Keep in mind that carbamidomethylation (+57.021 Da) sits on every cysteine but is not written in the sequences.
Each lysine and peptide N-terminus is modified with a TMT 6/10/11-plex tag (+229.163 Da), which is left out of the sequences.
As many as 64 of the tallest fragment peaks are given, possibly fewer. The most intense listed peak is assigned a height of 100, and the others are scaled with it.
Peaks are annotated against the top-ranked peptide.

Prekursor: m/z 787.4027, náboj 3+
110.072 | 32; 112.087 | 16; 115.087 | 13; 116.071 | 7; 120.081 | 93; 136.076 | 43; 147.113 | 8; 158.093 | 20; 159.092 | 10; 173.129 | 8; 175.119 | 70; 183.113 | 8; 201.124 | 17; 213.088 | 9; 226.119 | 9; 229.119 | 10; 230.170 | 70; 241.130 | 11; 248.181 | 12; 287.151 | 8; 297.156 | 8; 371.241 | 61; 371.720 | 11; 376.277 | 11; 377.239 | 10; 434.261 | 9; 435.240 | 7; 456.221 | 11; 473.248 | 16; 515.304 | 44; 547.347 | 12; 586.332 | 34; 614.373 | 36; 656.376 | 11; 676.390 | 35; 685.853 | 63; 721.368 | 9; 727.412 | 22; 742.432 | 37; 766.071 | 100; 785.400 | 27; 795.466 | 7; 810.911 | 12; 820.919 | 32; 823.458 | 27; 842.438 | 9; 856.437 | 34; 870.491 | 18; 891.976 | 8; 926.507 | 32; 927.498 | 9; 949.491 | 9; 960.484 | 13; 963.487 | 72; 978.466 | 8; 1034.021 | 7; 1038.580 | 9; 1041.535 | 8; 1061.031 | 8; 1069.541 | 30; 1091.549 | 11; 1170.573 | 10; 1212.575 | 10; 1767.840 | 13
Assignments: 112.087 = immonium R-NH3; 120.081 = immonium F; 158.093 = y1-NH3; 175.119 = y1; 230.170 = intact tag; 371.241 = y3-CH4SO; 377.239 = b1; 434.261 = b2; 435.240 = y3; 547.347 = b3; 656.376 = y6-CH4SO; 676.390 = b4; 685.853 = b9²⁺; 721.368 = b10²⁺; 727.412 = y7-CH4SO; 766.071 = parent-CH4SO³⁺; 785.400 = b11²⁺; 795.466 = a5; 820.919 = b12²⁺; 823.458 = b5; 856.437 = b13²⁺; 926.507 = y9-CH4SO; 963.487 = b15²⁺; 1041.535 = y10-CH4SO; 1170.573 = y11-CH4SO
Proposed sequence: FGLEFFREDAQAAVDLM[Oxidation]R
Confidence: 99%
Runners-up: none
Modified residues: oxidation on M17
Share of listed intensity explained: 59%
Bonds covered: 12 of 17
Observed mass: 2359.186 Da

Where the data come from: organism=Drosophila melanogaster. The digestion used trypsin. The peptide ions were fragmented by HCD.